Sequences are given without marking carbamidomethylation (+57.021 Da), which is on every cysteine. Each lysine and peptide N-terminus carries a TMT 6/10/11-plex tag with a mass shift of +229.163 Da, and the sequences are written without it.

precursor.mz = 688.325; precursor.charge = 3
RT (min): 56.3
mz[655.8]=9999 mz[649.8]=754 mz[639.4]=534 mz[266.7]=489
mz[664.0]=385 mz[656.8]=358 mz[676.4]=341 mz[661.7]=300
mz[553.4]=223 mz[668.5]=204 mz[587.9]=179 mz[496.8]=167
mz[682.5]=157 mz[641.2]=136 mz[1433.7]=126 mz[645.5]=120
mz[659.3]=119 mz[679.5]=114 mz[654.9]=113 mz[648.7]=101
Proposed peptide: DTTEDS(ph)ITEDDKR - 0.90
Modified residues: phosphorylation on S6
Calculated monoisotopic mass: 2061.9509 Da
Matched intensity: 75%
Bond coverage: 3 of 12
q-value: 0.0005
Residues whose order the peaks leave open: D1-E4, D5-S6, I7-D11, K12-R13
Matched peaks:
mz,ion
655.8,parent-H3PO4+++
266.7,y_2++
676.4,b_4
553.4,y_7++
1433.7,b_11-H3PO4

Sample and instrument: Sample source (organism): Mus musculus. Conditions of this sample: material: striatum; treatment: L-DOPA; extract: phosphopeptide enrichment (Fe-NTA). The protein sample was treated with trypsin for digestion. These are CID spectra acquired on Orbitrap Fusion. Low-resolution MS/MS; allow 0.5 m/z on fragment masses.